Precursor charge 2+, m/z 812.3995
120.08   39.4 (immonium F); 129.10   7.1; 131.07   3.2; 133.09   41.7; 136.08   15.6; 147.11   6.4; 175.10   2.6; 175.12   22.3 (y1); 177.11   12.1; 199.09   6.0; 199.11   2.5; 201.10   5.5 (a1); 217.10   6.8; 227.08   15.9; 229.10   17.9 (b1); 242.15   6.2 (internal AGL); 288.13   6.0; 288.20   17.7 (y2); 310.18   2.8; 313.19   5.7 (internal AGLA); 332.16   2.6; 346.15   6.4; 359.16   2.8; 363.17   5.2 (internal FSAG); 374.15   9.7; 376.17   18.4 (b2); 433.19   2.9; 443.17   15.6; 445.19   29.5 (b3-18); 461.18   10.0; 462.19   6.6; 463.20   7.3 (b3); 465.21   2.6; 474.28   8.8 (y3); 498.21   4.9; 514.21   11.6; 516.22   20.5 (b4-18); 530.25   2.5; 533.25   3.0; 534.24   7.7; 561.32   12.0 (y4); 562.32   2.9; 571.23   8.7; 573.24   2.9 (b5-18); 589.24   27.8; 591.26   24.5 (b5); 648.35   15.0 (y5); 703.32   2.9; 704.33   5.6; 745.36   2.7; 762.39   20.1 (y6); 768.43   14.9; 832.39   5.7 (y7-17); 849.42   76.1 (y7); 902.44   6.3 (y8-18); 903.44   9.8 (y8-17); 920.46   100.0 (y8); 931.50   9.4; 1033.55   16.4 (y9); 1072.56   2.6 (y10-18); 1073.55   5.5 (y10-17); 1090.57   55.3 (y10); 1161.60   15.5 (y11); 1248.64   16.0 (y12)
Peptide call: (+42.01)-WFSAGLASNSSWLR
Estimated confidence: very strong, 99%
PTMs: acetylation on the N-terminus
Intensity explained: 67%
Source protein: Prostaglandin-H2 D-isomerase (PTGDS, P41222)
Position in protein: 43-56
Neutral mass: 1622.784 Da

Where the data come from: The sample under study is from Homo sapiens. Proteins were cut into peptides with trypsin. Dissociation method: HCD.